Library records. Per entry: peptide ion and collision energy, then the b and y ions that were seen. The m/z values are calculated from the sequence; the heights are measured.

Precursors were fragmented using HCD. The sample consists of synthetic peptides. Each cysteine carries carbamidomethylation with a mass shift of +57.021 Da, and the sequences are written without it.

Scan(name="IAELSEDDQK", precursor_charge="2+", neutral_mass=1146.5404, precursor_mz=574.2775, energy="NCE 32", masses=np.array([147.113, 185.128, 275.171, 314.171, 361.154, 390.198, 417.696, 427.255, 505.225, 634.268, 721.300, 834.384, 963.427, 1034.464]), heights=np.array([6, 99, 31, 56, 4, 17, 2, 3, 24, 21, 100, 64, 79, 69]), ion=["y1", "b2", "y2", "b3", "y6^2", "y3", "y7^2", "b4", "y4", "y5", "y6", "y7", "y8", "y9"])

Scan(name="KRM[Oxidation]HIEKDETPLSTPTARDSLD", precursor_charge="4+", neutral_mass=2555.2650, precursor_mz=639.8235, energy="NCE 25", masses=np.array([134.045, 247.129, 341.694, 437.717, 461.235, 470.263, 488.241, 498.929, 527.777, 527.940, 531.757, 561.623, 569.298, 588.299, 605.289, 636.825, 642.822, 676.326, 747.890, 770.722, 777.374, 791.406, 808.416, 811.424, 841.930, 874.427, 975.474, 1062.506]), heights=np.array([11, 2, 1, 100, 15, 2, 15, 27, 1, 13, 2, 30, 2, 1, 2, 1, 9, 5, 20, 10, 11, 14, 10, 2, 37, 69, 4, 6]), ion=["y1", "y2", "b5^2", "y8^2", "b11^3", "b7^2", "y9^2", "b12^3", "b8^2", "b13^3", "y10^2", "b14^3", "b4", "y11^2", "y5", "y12^2", "b10^2", "y6", "b12^2", "b20^3", "y7", "b13^2", "b21^3", "b6", "b14^2", "y8", "y9", "y10"])

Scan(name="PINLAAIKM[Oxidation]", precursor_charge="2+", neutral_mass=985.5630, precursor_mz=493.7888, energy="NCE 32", masses=np.array([166.053, 211.144, 294.148, 325.187, 407.232, 438.271, 478.269, 509.308, 549.307, 580.345, 662.391, 693.429, 776.433, 889.518]), heights=np.array([56, 64, 100, 94, 37, 30, 36, 17, 49, 30, 20, 6, 69, 20]), ion=["y1", "b2", "y2", "b3", "y3", "b4", "y4", "b5", "y5", "b6", "y6", "b7", "y7", "y8"])

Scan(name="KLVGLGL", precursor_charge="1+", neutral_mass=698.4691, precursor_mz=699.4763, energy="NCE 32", masses=np.array([189.123, 242.186, 302.207, 341.255, 359.229, 398.276, 458.297, 511.360, 568.382, 571.381]), heights=np.array([17, 13, 16, 60, 13, 28, 46, 100, 25, 10]), ion=["y2", "b2", "y3", "b3", "y4", "b4", "y5", "b5", "b6", "y6"])

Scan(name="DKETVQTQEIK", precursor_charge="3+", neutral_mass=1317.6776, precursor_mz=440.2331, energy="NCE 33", masses=np.array([147.113, 244.129, 260.197, 373.172, 389.239, 474.219, 517.298, 573.288, 618.346, 701.346, 746.404]), heights=np.array([89, 44, 52, 25, 17, 100, 26, 37, 87, 6, 30]), ion=["y1", "b2", "y2", "b3", "y3", "b4", "y4", "b5", "y5", "b6", "y6"])

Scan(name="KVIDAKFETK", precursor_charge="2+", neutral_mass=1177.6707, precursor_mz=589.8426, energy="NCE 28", masses=np.array([147.113, 228.171, 248.160, 341.255, 377.203, 456.282, 476.261, 516.790, 524.271, 525.795, 527.319, 652.366, 655.414, 723.404, 802.482, 838.430, 931.525, 951.515, 1032.572, 1050.583]), heights=np.array([13, 14, 26, 10, 2, 10, 15, 5, 10, 18, 4, 7, 5, 26, 3, 37, 23, 100, 12, 46]), ion=["y1", "b2", "y2", "b3", "y3", "b4", "y8^2", "b9^2", "y4", "y9^2", "b5", "y5", "b6", "y6", "b7", "y7", "b8", "y8", "b9", "y9"])

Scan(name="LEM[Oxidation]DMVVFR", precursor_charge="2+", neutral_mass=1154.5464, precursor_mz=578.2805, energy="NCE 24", masses=np.array([175.119, 243.134, 322.187, 390.169, 421.256, 457.217, 520.324, 521.738, 636.237, 651.365, 735.305, 766.392, 834.374, 913.427, 981.442, 1042.470]), heights=np.array([9, 57, 26, 13, 39, 47, 34, 25, 8, 21, 8, 44, 5, 100, 2, 13]), ion=["y1", "b2", "y2", "b3", "y3", "y7^2", "y4", "y8^2", "b5", "y5", "b6", "y6", "b7", "y7", "b8", "y8"])

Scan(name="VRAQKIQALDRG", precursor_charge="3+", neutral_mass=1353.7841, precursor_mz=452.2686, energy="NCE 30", masses=np.array([230.629, 232.140, 256.177, 292.187, 327.214, 330.177, 347.167, 348.729, 386.719, 412.759, 448.277, 450.767, 455.272, 460.251, 531.289, 550.315, 562.333, 583.367, 628.365, 659.347, 696.452, 772.431]), heights=np.array([2, 21, 7, 9, 5, 4, 16, 45, 4, 8, 3, 2, 44, 36, 91, 4, 3, 84, 2, 100, 11, 14]), ion=["y4^2", "y2", "b2", "b5^2", "b3", "y6^2", "y3", "b6^2", "y7^2", "b7^2", "b8^2", "y8^2", "b4", "y4", "y5", "y10^2", "b10^2", "b5", "y11^2", "y6", "b6", "y7"])